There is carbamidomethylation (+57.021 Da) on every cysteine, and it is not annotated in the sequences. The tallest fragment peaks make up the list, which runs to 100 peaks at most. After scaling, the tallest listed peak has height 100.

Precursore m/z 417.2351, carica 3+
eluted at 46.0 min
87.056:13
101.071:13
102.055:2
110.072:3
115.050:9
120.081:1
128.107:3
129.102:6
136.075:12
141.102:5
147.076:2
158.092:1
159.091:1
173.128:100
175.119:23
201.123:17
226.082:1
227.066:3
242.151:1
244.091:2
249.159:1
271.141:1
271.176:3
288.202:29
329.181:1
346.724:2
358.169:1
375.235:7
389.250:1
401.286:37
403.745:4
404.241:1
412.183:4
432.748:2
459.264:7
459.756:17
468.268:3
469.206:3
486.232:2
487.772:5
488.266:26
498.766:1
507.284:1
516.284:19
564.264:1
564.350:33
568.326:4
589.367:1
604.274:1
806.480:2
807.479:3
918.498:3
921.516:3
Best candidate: SLQDK(gg)YLLR, probability 0.99
Mods: a diglycine remnant of ubiquitin on K5 | Molecular formula: C55H92N16O17 | Calculated monoisotopic mass: 1248.6826 Da | Share of listed intensity explained: 68% | Cleavages seen: 7 of 8 | Protein: Deubiquitinating protein VCPIP1 (Vcpip1, Q8CDG3) | Protein positions: 403-411 | Organism: Mus musculus | Measured neutral mass: 1248.683 Da | Stretches of unproven order: S1-L2
Annotated peaks:
101.07 Imm-Q
136.08 Imm-Y
158.09 y1-NH3
173.13 a2
175.12 y1
201.12 b2
242.15 internal-LQ
244.09 internal-QD
271.18 y2-NH3
288.20 y2
329.18 b3
358.17 internal-DK(gg)
401.29 y3
403.75 y5 2+
486.23 internal-QDK(gg)
516.28 y7-H2O 2+
564.35 y4
806.48 y5
921.52 y6

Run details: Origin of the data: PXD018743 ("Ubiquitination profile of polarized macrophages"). This sample is of Mus musculus origin. Experimental condition: material: macrophages; treatment: vehicle (PBS); extract: K-ε-GG ubiquitin remnant peptide enrichment. Enzymatic digestion was performed using trypsin. Instrument: Q Exactive (fragmentation by HCD).